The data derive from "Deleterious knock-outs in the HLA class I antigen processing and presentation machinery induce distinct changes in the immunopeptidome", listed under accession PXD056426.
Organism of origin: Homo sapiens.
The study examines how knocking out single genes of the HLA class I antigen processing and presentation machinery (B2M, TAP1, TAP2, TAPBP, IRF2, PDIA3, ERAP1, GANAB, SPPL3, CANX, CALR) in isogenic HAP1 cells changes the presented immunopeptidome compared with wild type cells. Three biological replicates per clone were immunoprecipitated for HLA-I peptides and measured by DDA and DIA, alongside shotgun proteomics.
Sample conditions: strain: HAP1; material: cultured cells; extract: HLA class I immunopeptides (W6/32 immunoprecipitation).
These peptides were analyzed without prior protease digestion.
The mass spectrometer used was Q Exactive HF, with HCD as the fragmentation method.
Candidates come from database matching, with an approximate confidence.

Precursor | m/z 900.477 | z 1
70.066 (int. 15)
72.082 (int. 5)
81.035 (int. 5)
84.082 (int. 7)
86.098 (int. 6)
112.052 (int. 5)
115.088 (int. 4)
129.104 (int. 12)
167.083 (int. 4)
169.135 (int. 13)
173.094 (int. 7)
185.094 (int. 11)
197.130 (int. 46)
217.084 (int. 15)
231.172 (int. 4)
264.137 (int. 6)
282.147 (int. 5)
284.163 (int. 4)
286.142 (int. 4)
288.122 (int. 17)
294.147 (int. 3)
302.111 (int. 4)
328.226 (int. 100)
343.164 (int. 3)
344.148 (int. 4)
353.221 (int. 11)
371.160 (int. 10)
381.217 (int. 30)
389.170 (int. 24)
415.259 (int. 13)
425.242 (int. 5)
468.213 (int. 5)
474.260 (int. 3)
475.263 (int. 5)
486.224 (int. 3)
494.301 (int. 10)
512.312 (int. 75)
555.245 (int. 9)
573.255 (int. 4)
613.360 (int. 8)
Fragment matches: 70.07 (imm(P)), 72.08 (imm(V)), 86.10 (imm(L/I)), 167.08 (int(PS-H2O)), 169.14 (int(PV-CO)), 173.09 (int(AT)), 185.09 (int(PS)), 197.13 (int(PV)), 217.08 (b2), 231.17 (y2), 264.14 (int(PSP-H2O)), 282.15 (int(PSP)), 284.16 (int(SPV)), 286.14 (int(TPS)), 288.12 (b3), 328.23 (y3), 371.16 (b4-H2O), 381.22 (int(PSPV)), 389.17 (b4), 415.26 (y4), 468.21 (b5-H2O), 486.22 (b5), 494.30 (y5-H2O), 512.31 (y5), 555.25 (b6-H2O), 573.26 (b6), 613.36 (y6)
What it could be: {"SEATPSPVL": "99%"}
PTMs: none | Formula: C39H65N9O15 | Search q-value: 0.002 | Organism: Homo sapiens | Neutral mass: 899.470 Da | Order not shown by the fragments: S1-E2, V8-L9